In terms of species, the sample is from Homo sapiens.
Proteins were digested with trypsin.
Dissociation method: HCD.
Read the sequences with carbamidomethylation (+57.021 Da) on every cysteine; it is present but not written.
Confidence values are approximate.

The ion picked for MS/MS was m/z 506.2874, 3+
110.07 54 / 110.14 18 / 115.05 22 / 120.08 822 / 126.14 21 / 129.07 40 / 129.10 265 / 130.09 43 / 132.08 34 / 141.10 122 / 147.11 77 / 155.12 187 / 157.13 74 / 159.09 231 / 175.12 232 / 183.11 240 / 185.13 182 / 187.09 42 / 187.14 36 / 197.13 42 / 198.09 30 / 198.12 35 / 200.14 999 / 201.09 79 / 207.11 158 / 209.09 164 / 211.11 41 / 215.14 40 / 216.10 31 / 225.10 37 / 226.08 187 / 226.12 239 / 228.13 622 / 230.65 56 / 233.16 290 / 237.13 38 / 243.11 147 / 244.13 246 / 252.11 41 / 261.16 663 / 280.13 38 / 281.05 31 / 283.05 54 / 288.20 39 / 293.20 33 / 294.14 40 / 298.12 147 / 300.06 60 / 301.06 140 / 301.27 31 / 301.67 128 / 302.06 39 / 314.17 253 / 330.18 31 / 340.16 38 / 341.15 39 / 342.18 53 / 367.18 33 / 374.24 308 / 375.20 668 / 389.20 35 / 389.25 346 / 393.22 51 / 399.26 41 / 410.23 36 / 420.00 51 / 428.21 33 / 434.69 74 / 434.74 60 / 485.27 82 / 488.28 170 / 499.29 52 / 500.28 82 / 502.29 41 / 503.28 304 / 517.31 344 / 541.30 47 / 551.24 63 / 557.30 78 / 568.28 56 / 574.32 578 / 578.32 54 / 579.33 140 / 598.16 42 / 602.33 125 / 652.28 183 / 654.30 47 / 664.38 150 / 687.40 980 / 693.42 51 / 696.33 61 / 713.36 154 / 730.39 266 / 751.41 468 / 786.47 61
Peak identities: 147.11 is y1 | 261.16 is y2 | 374.24 is y3 | 503.28 is y4 | 574.32 is y5 | 687.40 is y6 | 786.47 is y7 | 228.13 is b2 | 375.20 is b3 | 488.28 is b4 | 602.33 is b5 | 730.39 is b6 | 129.10 is y1-18 | 130.09 is y1-17 | 244.13 is y2-17 | 485.27 is y4-18 | 211.11 is b2-17 | 713.36 is b6-17 | 200.14 is a2 | 500.28 is precursor-17(3+) | 157.13 is internal LA-28 | 185.13 is internal LA | 201.09 is internal AE | 243.11 is internal NQ | 314.17 is internal LAE | 342.18 is internal NQV | 428.21 is internal AEIN | 120.08 is imm(F)
Suggested sequence: NIFLNQVLAEINK via the M+1 peak
Match probability: 90%
Modified residues: none; Chemical formula: C69H114N18O20; Matched intensity: 58%; Backbone bonds with an ion: 11 of 12; Species: Homo sapiens; Measured neutral mass: 1515.840 Da (M+1 peak)